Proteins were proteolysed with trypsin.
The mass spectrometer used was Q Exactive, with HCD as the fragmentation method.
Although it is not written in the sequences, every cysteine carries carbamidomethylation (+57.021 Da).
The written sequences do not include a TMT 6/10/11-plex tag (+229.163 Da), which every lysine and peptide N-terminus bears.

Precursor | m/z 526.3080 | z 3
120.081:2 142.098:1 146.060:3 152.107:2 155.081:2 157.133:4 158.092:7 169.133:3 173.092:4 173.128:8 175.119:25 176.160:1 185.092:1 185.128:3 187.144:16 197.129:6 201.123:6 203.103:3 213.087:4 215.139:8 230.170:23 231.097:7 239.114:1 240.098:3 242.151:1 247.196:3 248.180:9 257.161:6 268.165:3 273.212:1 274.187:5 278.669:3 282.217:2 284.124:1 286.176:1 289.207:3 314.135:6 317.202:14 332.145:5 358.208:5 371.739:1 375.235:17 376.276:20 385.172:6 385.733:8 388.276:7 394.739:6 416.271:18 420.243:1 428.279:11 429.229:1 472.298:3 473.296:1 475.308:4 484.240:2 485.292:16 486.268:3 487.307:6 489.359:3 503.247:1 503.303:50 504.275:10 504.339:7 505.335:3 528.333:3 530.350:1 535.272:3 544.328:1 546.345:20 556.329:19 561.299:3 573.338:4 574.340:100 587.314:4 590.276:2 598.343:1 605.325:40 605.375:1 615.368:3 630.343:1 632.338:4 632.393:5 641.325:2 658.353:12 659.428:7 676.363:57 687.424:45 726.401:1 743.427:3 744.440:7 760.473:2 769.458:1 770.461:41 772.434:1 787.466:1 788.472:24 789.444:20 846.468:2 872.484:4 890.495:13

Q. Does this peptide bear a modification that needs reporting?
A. Negative.

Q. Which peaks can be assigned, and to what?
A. 175.119 [y1] | 274.187 [y2] | 375.235 [y3] | 504.275 [y4] | 605.325 [y5] | 676.363 [y6] | 789.444 [y7] | 890.495 [y8] | 317.202 [b1] | 416.271 [b2] | 503.303 [b3] | 574.340 [b4] | 687.424 [b5] | 788.472 [b6] | 158.092 [y1-NH3] | 257.161 [y2-NH3] | 358.208 [y3-NH3] | 486.268 [y4-H2O] | 587.314 [y5-H2O] | 658.353 [y6-H2O] | 872.484 [y8-H2O] | 485.292 [b3-H2O] | 556.329 [b4-H2O] | 770.461 [b6-H2O] | 289.207 [a1] | 388.276 [a2] | 475.308 [a3] | 546.345 [a4] | 659.428 [a5] | 760.473 [a6] | 155.081 [int AT-H2O] | 157.133 [int AL-CO] | 173.092 [int AT] | 173.128 [int TV-CO] | 185.128 [int AL] | 187.144 [int LT-CO] | 197.129 [int LT-H2O] | 201.123 [int TV] | 203.103 [int TE-CO] | 213.087 [int TE-H2O] | 215.139 [int LT] | 231.097 [int TE] | 268.165 [int ALT-H2O] | 286.176 [int ALT] | 314.135 [int TET-H2O] | 332.145 [int TET] | 230.170 [intact tag]

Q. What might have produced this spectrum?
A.
1. SVSALTLATETVR [very high, 99%]

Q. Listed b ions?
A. b1, b2, b3, b4, b5 and b6.

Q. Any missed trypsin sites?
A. The peptide contains none.